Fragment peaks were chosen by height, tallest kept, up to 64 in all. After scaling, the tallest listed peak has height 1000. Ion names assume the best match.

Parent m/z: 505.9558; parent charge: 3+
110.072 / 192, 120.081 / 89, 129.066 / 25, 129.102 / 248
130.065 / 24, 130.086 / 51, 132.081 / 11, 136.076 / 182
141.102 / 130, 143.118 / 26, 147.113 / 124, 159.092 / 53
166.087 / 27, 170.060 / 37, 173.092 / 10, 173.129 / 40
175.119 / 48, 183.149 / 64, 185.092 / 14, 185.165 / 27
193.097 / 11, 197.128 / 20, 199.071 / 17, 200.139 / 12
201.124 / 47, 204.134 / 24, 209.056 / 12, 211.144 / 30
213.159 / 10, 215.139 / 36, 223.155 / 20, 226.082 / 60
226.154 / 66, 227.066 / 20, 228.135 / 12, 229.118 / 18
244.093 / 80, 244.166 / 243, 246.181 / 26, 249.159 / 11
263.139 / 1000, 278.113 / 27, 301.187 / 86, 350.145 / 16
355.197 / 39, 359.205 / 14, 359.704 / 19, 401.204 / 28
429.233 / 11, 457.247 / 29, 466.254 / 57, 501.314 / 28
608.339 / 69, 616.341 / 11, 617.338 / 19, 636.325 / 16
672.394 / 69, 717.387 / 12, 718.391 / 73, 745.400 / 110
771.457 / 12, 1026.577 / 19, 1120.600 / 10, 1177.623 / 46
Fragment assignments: 110.072 Imm-H, 129.102 y1-18, 130.086 y1-17, 147.113 y1, 226.154 b2, 244.166 y2, 355.197 y3-18, 429.233 internal SIVE, 457.247 b8-18^2+, 466.254 b8^2+, 608.339 b5, 672.394 y6, 745.400 b6, 771.457 y7, 1026.577 b9-18, 1177.623 y10
Possible peptides: {"KPLPD(cam)HVSIVEPK": "outside chance", "(cam)-KPLPDHVSIVEPK": "outside chance", "KPLPDH(cam)VSIVEPK": "outside chance"}
The doubt is over which residue is modified.
Neutral mass: 1514.846 Da

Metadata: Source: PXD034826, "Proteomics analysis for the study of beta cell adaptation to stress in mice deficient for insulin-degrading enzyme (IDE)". Species: Mus musculus. Sample conditions: strain: NOD; material: pancreatic islets. The enzyme used for digestion was trypsin. The measurements were made on timsTOF. These are deconvoluted peaks, so an ion of higher charge, the precursor included, can appear at its 1+ m/z.